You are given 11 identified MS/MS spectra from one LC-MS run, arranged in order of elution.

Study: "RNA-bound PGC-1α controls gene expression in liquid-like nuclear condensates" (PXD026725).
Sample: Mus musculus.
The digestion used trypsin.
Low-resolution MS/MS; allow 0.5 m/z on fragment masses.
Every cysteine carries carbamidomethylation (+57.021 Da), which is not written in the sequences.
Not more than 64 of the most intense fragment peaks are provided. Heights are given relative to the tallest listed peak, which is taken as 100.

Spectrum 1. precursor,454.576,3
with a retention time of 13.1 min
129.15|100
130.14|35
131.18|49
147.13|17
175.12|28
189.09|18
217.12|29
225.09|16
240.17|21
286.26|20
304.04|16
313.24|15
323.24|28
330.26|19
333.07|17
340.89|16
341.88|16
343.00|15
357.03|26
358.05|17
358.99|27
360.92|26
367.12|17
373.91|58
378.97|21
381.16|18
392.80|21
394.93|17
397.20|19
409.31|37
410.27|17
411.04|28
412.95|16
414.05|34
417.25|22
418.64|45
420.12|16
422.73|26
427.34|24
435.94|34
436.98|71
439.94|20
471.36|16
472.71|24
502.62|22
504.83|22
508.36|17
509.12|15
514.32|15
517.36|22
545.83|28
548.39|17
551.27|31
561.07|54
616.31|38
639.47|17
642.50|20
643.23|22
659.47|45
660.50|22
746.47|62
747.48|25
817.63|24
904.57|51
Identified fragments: {"175.12": "y1", "286.26": "y2-17", "330.26": "y6(2+)", "373.91": "y7(2+)", "409.31": "y8(2+) or b9(2+)", "417.25": "y3", "517.36": "y10(2+)", "561.07": "y11(2+)", "616.31": "b6", "659.47": "y6", "660.50": "y6 iso1", "746.47": "y7", "747.48": "y7 iso1", "904.57": "y9"}
Candidate peptides:
- LQSESASGGKNKR - 99%

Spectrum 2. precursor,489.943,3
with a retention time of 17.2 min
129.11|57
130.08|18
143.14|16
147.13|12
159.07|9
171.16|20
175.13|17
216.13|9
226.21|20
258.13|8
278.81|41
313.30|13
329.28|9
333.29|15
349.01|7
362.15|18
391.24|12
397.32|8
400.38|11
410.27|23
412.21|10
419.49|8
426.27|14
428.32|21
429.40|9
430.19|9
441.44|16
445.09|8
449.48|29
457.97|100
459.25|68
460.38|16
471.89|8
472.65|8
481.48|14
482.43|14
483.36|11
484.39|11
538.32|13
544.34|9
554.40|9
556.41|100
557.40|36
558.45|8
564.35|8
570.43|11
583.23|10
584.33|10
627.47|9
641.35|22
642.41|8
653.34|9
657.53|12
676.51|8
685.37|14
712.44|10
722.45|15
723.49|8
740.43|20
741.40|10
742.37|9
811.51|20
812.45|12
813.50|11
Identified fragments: {"129.11": "y1-18", "143.14": "a2", "147.13": "y1", "171.16": "b2", "258.13": "y2-17", "278.81": "y5(2+)", "329.28": "y6(2+)", "459.25": "y4", "460.38": "y4 iso1", "538.32": "y5-18", "556.41": "y5", "557.40": "y5 iso1", "564.35": "b6-18", "653.34": "b7", "657.53": "y6", "685.37": "y14(2+)", "722.45": "b8-18", "723.49": "b8-18 iso1", "740.43": "b8", "741.40": "b8 iso1", "811.51": "b9", "812.45": "b9 iso1"}
Candidate peptides:
- VAGPKEASATPPSKK - 99%

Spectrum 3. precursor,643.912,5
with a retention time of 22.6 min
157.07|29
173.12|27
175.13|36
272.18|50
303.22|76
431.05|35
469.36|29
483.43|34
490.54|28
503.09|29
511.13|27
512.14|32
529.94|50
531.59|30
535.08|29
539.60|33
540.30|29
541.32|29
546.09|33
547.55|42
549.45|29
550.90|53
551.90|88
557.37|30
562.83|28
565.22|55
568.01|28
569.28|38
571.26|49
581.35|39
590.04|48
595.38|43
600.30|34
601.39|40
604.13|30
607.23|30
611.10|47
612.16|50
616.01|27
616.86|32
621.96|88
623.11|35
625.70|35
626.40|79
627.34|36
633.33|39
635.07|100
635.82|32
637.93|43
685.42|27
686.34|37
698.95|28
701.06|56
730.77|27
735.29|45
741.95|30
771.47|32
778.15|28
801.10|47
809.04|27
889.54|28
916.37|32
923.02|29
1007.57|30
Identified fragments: {"157.07": "y1-18", "175.13": "y1", "303.22": "y2", "540.30": "b5", "546.09": "y5", "601.39": "b11(2+)", "633.33": "y6", "701.06": "b13(2+)", "801.10": "y17(2+)", "889.54": "y9", "923.02": "b17(2+)", "1007.57": "b9"}
Candidate peptides:
- SEGHEEKPLPPAQSQTQEGGPAAGKASGADQR - 90%

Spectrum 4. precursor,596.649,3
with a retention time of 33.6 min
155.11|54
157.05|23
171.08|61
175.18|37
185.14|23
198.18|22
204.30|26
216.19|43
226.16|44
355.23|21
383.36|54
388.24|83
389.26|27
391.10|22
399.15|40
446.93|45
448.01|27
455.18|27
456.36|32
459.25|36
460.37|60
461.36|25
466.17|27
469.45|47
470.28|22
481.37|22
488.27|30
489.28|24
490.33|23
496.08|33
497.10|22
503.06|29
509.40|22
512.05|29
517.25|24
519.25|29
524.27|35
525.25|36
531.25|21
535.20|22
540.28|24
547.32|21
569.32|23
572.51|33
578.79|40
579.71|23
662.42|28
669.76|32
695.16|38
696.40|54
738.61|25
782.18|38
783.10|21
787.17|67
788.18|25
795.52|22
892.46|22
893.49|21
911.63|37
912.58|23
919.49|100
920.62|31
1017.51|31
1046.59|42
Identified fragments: {"157.05": "b3(2+)", "198.18": "b2-18", "204.30": "y2", "216.19": "b2", "388.24": "y4", "389.26": "y4 iso1", "456.36": "y9(2+)", "459.25": "y5", "525.25": "y15(3+)", "572.51": "y6", "695.16": "y13(2+)", "738.61": "y14(2+)", "787.17": "y15(2+)", "911.63": "y9", "912.58": "y9 iso1"}
Candidate peptides:
- SKPSSQFDPNKLAPSGK - 99%

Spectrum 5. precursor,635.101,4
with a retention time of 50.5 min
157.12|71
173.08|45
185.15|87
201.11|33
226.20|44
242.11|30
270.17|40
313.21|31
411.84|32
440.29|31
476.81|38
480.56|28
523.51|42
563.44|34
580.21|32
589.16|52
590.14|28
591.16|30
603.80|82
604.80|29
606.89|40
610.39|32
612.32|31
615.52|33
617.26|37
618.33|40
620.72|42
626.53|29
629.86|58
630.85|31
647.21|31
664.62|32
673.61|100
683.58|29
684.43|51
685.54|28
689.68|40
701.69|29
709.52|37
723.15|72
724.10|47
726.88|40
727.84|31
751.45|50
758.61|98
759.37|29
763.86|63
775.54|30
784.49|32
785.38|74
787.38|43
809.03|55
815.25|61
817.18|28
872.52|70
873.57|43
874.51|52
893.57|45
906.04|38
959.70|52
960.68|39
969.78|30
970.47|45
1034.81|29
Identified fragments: {"173.08": "a2", "201.11": "b2", "270.17": "a3", "480.56": "y9(2+)", "591.16": "y5", "673.61": "y13(2+)", "723.15": "y14(2+)", "758.61": "y15(2+)", "775.54": "y7", "815.25": "y16(2+)", "872.52": "y8", "873.57": "y8 iso1", "959.70": "y9", "960.68": "y9 iso1", "1034.81": "y21(2+)"}
Candidate peptides:
- EAPATPSVGVIAVSGEISPSPKKTSK - 90%

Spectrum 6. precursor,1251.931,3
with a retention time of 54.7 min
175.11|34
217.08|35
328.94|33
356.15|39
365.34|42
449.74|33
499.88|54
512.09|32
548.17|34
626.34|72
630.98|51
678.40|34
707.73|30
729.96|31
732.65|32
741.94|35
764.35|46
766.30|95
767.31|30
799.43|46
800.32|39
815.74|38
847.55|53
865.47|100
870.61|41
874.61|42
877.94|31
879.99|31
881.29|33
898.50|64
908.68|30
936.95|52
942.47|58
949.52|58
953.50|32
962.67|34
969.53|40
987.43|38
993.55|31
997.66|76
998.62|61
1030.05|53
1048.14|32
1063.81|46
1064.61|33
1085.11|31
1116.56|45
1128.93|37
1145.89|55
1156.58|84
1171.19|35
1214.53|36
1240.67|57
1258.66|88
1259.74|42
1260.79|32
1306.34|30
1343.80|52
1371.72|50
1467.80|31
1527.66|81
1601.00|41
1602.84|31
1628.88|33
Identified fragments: {"175.11": "y1", "449.74": "b9(2+)", "626.34": "b6", "707.73": "y11(2+)", "766.30": "y6", "767.31": "y6 iso1", "865.47": "y7", "898.50": "b9", "993.55": "y8", "997.66": "b10", "998.62": "b10 iso1", "1063.81": "y18(2+)", "1156.58": "y9", "1171.19": "b22(2+)", "1240.67": "b12-18", "1258.66": "b12", "1259.74": "b12 iso1", "1371.72": "b13", "1527.66": "y12", "1628.88": "b15"}
Candidate peptides:
- RLLGADSANVFNIQEPEETAANQEYKVSSCEQR - 90%

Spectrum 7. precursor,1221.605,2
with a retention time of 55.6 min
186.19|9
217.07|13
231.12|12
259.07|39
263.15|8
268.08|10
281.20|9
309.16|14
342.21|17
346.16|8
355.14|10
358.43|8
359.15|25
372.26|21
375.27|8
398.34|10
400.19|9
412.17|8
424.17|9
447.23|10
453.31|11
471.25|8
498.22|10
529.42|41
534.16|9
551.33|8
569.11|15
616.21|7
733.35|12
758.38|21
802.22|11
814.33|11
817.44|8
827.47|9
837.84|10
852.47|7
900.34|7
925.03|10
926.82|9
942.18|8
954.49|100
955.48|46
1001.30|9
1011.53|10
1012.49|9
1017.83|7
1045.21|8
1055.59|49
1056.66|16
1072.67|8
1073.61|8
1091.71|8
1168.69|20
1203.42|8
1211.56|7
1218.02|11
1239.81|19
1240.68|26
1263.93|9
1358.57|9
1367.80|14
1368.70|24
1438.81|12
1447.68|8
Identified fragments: {"231.12": "a2", "259.07": "b2", "342.21": "y3-17", "359.15": "y3", "372.26": "b3", "453.31": "b4-18", "471.25": "b4", "529.42": "y5", "758.38": "y7", "954.49": "y9", "955.48": "y9 iso1", "1055.59": "y10", "1056.66": "y10 iso1", "1168.69": "y11", "1203.42": "b11", "1239.81": "y12", "1367.80": "y13", "1438.81": "y14"}
Candidate peptides:
- EELVSSEDDAQALTPVTQGLPSR - 99%

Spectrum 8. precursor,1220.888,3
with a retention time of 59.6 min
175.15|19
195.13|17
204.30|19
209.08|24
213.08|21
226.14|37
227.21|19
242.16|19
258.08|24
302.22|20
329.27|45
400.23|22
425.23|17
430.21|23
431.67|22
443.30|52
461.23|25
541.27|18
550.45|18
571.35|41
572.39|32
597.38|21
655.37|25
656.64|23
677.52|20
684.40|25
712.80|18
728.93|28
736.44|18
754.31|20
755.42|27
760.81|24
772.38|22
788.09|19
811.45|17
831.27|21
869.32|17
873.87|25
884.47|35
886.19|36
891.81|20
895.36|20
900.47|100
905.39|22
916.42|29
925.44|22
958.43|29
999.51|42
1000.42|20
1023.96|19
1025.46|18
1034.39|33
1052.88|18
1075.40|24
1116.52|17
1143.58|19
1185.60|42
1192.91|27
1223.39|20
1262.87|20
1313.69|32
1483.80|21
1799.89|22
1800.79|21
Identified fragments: {"175.15": "y1", "213.08": "b2-18", "329.27": "y3", "425.23": "y4-18", "443.30": "y4", "461.23": "b4", "571.35": "y5", "684.40": "y6", "755.42": "y7", "884.47": "y8", "900.47": "y18(2+)", "905.39": "b8", "958.43": "b9-18", "999.51": "y9", "1000.42": "y9 iso1", "1075.40": "b10", "1185.60": "y10", "1192.91": "y24(2+)", "1313.69": "y12", "1799.89": "y18", "1800.79": "y18 iso1"}
Candidate peptides:
- TEETEEDAAVDSIGAETLPGTGSSGAWDEAIQNPGR - 90%

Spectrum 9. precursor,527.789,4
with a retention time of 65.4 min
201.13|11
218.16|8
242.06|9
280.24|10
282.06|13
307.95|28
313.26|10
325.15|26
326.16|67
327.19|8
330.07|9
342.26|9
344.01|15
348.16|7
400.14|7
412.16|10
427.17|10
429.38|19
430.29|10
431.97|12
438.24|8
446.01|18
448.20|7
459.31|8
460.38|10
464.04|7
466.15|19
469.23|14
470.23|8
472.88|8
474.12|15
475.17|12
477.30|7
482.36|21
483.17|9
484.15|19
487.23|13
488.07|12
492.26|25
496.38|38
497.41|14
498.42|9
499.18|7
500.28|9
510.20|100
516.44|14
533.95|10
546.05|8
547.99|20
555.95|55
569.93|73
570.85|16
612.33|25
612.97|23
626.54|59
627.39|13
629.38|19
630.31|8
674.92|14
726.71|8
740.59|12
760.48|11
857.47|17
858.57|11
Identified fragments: {"218.16": "y2", "307.95": "b5(2+)", "400.14": "b3", "446.01": "b7(2+)", "496.38": "b8(2+)", "516.44": "y5", "569.93": "b9(2+)", "612.33": "y6-17", "626.54": "b10(2+)", "629.38": "y6", "630.31": "y6 iso1", "740.59": "b12(2+)", "760.48": "y7", "857.47": "y8", "858.57": "y8 iso1"}
Candidate peptides:
- SRRVDFETFLPMLQAVAK - 99%

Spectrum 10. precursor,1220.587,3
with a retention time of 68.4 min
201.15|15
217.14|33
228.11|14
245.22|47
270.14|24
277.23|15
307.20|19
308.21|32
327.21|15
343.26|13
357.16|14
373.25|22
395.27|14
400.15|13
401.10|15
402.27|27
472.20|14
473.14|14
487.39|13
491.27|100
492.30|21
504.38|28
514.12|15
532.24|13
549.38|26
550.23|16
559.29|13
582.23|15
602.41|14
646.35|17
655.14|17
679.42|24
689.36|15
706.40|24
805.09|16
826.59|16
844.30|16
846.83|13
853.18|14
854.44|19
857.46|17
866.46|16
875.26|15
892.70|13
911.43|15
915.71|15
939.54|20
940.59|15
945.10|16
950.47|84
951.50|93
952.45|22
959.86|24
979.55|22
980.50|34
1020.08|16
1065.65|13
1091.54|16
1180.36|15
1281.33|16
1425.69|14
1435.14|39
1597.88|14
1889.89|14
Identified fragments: {"270.14": "b3-18", "307.20": "y2", "402.27": "b4", "491.27": "y4", "492.30": "y4 iso1", "532.24": "b5-17 or y9(2+)", "549.38": "b5", "646.35": "b6", "655.14": "y12(2+)", "689.36": "y6-17", "706.40": "y6", "854.44": "y24(3+)", "945.10": "y18(2+)", "950.47": "y8", "1065.65": "y20(2+)", "1597.88": "y15"}
Candidate peptides:
- SSLNFPFPPLPTMTQLPGHSSDTSGLPFSQPSCK - 90%

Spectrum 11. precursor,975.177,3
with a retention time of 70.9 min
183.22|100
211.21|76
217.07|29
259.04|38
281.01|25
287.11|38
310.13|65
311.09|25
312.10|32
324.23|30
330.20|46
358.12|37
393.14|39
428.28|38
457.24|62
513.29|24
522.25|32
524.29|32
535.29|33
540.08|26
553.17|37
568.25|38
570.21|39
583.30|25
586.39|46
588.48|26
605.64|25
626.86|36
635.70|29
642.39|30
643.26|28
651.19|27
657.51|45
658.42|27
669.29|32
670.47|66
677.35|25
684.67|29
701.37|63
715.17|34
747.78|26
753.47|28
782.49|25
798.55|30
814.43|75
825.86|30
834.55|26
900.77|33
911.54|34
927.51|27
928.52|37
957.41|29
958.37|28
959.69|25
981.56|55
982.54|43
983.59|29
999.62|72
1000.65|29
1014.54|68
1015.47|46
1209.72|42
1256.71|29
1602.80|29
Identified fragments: {"217.07": "b2", "310.13": "y2", "330.20": "b3", "457.24": "y3", "586.39": "b5 or y4", "605.64": "b12(2+)", "701.37": "y5", "814.43": "y6", "834.55": "b16(2+)", "927.51": "y7", "981.56": "b10-18", "982.54": "b10-18 iso1", "999.62": "b10", "1000.65": "b10 iso1", "1014.54": "y8", "1015.47": "y8 iso1", "1209.72": "b12", "1256.71": "y10"}
Candidate peptides:
- TDLKQGLSGVPILSEEELSLLDEFYK - 99%